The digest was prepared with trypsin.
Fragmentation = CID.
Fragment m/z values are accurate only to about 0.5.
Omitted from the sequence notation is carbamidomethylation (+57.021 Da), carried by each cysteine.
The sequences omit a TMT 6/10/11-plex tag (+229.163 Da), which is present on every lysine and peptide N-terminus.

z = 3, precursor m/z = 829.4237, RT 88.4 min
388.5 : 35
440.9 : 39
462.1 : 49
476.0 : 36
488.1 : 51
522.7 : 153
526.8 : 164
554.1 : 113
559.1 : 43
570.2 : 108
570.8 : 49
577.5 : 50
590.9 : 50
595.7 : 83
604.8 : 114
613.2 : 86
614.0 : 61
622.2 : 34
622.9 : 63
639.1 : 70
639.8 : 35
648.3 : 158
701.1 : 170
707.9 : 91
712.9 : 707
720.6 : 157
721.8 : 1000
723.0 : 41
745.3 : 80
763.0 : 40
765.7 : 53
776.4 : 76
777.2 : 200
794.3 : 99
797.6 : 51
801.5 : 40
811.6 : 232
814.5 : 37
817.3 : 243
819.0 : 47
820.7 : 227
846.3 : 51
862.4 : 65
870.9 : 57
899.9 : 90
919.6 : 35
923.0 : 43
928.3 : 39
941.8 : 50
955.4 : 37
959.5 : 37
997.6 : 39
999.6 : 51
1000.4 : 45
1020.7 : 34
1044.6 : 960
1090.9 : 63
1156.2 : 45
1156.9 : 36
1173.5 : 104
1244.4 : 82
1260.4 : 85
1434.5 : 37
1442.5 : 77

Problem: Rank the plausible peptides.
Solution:
  VFHYFESSSEPTTWASIIR	99%

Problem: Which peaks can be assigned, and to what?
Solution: b10²⁺ (721.8); y9 (1044.6); b10-H2O²⁺ (712.9); b12-H2O²⁺ (811.6); b12²⁺ (820.7); b6²⁺ (526.8); b9-H2O²⁺ (648.3); y9²⁺ (522.7); b7²⁺ (570.2); y10 (1173.5); b3 (613.2); y11 (1260.4); y6 (745.3); b10 (1442.5); b4 (776.4); y4 (488.1); y7 (846.3); b5²⁺ (462.1); y5 (559.1); y13 (1434.5); b4²⁺ (388.5)

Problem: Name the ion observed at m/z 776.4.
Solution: m/z 776.4 represents b4, namely the first 4 residues (VFHY), charge 1+.

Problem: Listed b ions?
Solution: b3, b4, b5, b6, b7, b10 and b12.